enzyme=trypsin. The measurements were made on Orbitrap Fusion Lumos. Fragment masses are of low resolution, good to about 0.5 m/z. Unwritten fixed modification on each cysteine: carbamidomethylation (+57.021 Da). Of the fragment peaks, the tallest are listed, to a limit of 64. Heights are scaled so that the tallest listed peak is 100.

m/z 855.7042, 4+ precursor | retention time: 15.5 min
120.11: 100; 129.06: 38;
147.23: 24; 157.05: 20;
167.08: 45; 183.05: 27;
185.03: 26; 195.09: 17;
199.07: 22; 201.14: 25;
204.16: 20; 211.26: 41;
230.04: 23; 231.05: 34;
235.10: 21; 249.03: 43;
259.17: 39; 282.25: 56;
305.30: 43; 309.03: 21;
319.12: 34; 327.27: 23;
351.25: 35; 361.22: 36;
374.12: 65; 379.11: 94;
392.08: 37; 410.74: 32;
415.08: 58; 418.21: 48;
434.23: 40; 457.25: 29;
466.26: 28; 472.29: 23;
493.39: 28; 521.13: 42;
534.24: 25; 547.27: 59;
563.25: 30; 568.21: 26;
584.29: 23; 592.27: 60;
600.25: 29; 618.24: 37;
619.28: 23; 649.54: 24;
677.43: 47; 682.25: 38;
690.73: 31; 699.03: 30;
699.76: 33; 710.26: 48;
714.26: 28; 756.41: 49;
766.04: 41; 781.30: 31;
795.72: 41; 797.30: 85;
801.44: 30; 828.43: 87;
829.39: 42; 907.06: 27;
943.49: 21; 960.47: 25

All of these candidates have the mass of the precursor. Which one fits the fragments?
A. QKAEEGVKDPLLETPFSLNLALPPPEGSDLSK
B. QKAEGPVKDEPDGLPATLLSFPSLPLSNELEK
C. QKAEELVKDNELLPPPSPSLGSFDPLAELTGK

Answer: C
Matched b and y ions per candidate: 6 for A, 9 for B and 18 for C.

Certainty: confident
Peak labels:
120.11 imm(F)
129.06 b2(2+) or y1-H2O
147.23 y1
204.16 y2
305.30 y3
418.21 y4
457.25 b4
472.29 y9(2+)
547.27 y5
568.21 b5-H2O
600.25 y6-H2O
618.24 y6
828.43 y8
829.39 y8 isotope
907.06 y18(2+)
943.49 y9